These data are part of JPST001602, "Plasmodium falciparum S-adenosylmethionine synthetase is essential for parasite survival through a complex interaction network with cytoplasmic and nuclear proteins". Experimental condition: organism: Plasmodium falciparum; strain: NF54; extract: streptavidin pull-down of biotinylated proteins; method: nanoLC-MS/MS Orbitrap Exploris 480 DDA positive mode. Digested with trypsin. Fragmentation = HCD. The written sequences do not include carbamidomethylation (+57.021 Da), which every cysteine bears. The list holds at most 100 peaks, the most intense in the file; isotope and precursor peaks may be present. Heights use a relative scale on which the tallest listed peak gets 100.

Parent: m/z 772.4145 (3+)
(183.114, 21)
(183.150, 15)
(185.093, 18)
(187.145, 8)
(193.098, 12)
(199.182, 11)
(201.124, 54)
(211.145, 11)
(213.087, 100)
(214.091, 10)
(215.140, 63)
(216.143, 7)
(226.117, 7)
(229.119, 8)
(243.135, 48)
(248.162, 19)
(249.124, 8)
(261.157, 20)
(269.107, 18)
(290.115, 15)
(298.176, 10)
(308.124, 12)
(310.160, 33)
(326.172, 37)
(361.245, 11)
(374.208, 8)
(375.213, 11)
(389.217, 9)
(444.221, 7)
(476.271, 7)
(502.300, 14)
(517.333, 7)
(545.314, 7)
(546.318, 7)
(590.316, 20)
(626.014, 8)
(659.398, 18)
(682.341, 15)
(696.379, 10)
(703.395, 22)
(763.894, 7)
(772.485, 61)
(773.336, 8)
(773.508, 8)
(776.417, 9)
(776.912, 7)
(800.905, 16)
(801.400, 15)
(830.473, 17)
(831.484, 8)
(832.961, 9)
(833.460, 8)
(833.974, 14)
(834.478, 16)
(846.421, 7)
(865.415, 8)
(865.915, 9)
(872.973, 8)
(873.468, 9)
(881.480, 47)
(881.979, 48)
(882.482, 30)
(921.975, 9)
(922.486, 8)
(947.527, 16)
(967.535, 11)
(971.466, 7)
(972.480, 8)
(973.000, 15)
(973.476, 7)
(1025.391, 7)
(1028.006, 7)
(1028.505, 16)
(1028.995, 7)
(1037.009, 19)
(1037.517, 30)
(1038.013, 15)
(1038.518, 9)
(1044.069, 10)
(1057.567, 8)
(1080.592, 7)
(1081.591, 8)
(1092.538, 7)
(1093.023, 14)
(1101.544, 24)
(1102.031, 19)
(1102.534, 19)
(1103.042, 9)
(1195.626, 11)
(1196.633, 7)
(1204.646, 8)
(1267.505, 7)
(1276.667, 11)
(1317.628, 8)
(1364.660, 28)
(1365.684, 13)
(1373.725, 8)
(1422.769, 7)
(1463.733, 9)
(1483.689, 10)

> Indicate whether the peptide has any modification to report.
No, there is none to report.

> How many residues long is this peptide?
Number of residues: 20.

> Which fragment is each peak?
y2 = 261.16, y3 = 389.22, y4 = 502.30, y7 = 830.47, y8 = 967.54, y10 = 1195.63, y12 = 1422.77, y13²⁺ = 776.42, y14²⁺ = 832.96, y15²⁺ = 881.48, y18²⁺ = 1044.07, y18³⁺ = 696.38, b2 = 229.12, b3 = 326.17, y15-NH3²⁺ = 872.97, a2 = 201.12, a3 = 298.18, int(PLENLD) = 682.34, y13²⁺ isotope = 776.91, y14²⁺ isotope = 833.46, y15-NH3²⁺ isotope = 873.47, y15²⁺ isotope = 881.98, y15²⁺ 2nd isotope = 882.48, y10 isotope = 1196.63

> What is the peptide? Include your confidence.
EVPDLPLENLDIHTQVLQNK
Posterior probability: 0.99